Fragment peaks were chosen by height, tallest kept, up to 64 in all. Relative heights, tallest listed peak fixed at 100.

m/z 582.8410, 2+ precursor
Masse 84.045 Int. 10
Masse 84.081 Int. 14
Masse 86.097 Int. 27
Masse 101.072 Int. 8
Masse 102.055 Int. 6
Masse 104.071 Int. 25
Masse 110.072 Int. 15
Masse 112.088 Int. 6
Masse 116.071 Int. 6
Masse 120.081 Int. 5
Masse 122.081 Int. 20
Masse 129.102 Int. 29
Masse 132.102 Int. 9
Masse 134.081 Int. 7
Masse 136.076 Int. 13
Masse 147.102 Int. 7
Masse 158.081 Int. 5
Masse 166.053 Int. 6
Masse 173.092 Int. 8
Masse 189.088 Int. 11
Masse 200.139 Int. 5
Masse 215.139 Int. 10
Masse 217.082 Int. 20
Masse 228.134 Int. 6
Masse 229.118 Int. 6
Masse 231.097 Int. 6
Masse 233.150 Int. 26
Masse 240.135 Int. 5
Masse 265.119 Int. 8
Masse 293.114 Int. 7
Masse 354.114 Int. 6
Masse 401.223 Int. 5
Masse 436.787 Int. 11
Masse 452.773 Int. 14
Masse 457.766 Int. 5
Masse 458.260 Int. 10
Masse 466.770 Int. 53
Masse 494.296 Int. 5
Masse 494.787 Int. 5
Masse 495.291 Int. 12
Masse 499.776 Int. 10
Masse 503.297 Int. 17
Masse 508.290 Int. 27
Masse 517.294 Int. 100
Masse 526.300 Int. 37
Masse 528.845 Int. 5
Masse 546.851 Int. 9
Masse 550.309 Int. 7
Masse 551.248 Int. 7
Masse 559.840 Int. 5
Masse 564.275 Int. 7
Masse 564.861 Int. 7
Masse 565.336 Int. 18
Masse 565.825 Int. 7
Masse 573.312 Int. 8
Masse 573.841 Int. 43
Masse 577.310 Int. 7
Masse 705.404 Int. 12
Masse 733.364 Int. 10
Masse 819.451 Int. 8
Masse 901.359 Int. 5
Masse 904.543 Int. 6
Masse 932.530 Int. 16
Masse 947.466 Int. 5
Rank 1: YERKKNLTL
Confidence in the match: very high
PTMs: none
Theoretical neutral mass: 1163.6663 Da
Error: +1.0 ppm
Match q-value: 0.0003
Source protein: Alpha-1,3/1,6-mannosyltransferase ALG2 (ALG2, Q9H553)
Residues: 234-242
Taxon: Homo sapiens
Stretches of unproven order: Y1-E2, R3-K4
What each peak is: imm. E-H2O = 84.045; imm. K-NH3 = 84.081; imm. L/I = 86.097; imm. E = 102.055; imm. R-NH3 = 112.088; y1+ = 132.102; imm. Y = 136.076; int. NL-CO = 200.139; y2-H2O+ = 215.139; int. NL = 228.134; y2+ = 233.150; a2+ = 265.119; b2+ = 293.114; b6-H2O++ = 401.223; y7++ = 436.787; b7-H2O++ = 457.766; b7-NH3++ = 458.260; b7++ = 466.770; b8-H2O++ = 508.290; b8++ = 517.294; prec-H2O++ = 573.841; b4+ = 577.310; b5+ = 705.404; b6+ = 819.451; a7+ = 904.543; b7+ = 932.530

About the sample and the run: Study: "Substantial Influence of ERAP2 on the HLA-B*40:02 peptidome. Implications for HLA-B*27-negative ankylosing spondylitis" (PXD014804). The origin of the sample is Homo sapiens. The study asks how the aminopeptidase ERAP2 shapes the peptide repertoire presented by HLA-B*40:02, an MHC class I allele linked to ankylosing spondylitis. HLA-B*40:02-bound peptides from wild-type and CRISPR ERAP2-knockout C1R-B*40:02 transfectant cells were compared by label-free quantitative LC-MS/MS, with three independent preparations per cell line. Recorded for this sample: strain: HMy2.C1R transfected with HLA-B*40:02; material: B lymphoblastoid cells; extract: HLA class I-bound peptides (W6/32 immunoaffinity, acid elution). Measurement was carried out with no protease digestion. The spectra come from Q Exactive, and fragmentation was by HCD.